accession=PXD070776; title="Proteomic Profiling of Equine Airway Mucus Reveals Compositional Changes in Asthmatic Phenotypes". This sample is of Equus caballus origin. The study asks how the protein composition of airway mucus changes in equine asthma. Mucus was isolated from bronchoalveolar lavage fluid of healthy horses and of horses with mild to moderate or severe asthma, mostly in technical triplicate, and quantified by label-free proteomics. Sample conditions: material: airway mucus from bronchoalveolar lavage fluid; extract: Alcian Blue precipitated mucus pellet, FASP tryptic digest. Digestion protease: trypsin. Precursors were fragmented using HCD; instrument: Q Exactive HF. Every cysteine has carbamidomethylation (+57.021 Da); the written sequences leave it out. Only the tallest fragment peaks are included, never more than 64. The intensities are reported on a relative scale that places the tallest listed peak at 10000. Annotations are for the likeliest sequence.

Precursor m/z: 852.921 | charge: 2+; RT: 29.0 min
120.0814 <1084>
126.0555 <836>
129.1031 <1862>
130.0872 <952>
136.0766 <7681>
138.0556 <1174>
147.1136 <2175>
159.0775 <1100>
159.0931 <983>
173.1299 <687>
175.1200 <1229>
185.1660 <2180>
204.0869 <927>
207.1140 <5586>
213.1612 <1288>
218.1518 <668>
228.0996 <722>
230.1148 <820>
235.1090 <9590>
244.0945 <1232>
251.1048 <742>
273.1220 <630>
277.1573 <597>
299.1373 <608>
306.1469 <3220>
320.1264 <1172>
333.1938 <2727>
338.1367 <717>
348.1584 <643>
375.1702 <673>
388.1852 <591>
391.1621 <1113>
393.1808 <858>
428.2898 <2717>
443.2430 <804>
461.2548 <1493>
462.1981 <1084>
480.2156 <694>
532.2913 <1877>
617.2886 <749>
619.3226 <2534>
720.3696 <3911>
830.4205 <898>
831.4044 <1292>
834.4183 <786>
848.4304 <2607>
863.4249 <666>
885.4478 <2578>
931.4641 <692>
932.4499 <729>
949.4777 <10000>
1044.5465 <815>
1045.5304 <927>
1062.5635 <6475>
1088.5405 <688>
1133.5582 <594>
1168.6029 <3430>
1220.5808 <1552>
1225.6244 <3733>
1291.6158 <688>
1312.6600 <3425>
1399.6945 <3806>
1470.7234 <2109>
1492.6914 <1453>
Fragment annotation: 129.10 y1-H2O, 130.09 y1-NH3, 136.08 Y immonium, 147.11 y1, 159.08 AS internal, 159.09 W immonium, 207.11 a2, 230.11 AAS internal, 235.11 b2, 251.10 SY internal, 277.16 YL internal, 306.15 b3, 320.13 SSY-H2O internal, 333.19 y2, 338.14 SSY internal, 375.17 b4-H2O, 393.18 b4, 462.20 b5-H2O, 480.22 b5, 830.42 y7-H2O, 831.40 y7-NH3, 848.43 y7, 931.46 y8-H2O, 932.45 y8-NH3, 949.48 y8, 1044.55 y9-H2O, 1045.53 y9-NH3, 1062.56 y9, 1225.62 b12, 1312.66 y11, 1399.69 y12, 1470.72 y13
Best match: YAASSYLTLSPAM(+15.99)WK
P(correct): 0.99
Calculated monoisotopic mass: 1703.8229 Da
Matched intensity: 66%
Bonds covered: 10 of 14
Neutral mass: 1703.827 Da